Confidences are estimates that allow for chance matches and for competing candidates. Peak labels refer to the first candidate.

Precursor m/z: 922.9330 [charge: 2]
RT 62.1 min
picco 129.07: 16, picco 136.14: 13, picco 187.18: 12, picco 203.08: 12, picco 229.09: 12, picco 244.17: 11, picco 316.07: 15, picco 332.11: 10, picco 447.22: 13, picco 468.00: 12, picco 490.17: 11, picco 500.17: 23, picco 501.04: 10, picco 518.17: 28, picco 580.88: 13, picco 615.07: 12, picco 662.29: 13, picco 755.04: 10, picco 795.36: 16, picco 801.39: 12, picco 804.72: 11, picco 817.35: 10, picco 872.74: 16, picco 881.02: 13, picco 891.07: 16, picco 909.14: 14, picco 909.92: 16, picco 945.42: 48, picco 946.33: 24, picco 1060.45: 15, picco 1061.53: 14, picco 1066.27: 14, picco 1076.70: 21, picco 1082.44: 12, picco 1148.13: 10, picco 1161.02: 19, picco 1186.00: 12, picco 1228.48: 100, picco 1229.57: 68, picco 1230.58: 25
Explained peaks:
1228.48 y12
1229.57 y12 isotope
945.42 y9
518.17 b5
946.33 y9 isotope
500.17 b5-H2O
129.07 y1-H2O
1060.45 y10
316.07 b3
662.29 y6
447.22 b4
187.18 b2
490.17 a5
501.04 b5-H2O isotope
Call: SVEMAVPADPAN[Deamidated]LDSEAK (probable)
Mods: deamidation on N12; Molecular formula: C77H125N19O31S; Error: +0.3 ppm; Matched intensity: 53%; Bond coverage: 8 of 17; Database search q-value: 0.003; Species: Xenopus laevis; Precursor neutral mass: 1843.851 Da

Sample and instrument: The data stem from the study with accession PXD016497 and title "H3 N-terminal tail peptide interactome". The sample analysed here came from Xenopus laevis. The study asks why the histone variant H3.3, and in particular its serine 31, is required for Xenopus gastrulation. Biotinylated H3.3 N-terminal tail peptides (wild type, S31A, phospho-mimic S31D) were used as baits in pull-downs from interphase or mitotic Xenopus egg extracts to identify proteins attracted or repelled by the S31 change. Recorded for this sample: material: egg extract; extract: biotinylated H3.3 N-terminal tail peptide pull-down, streptavidin beads. Enzyme used for proteolysis: trypsin. Instrument: Orbitrap Fusion, HCD. Fragments were measured at unit resolution, so match them within 0.5 m/z.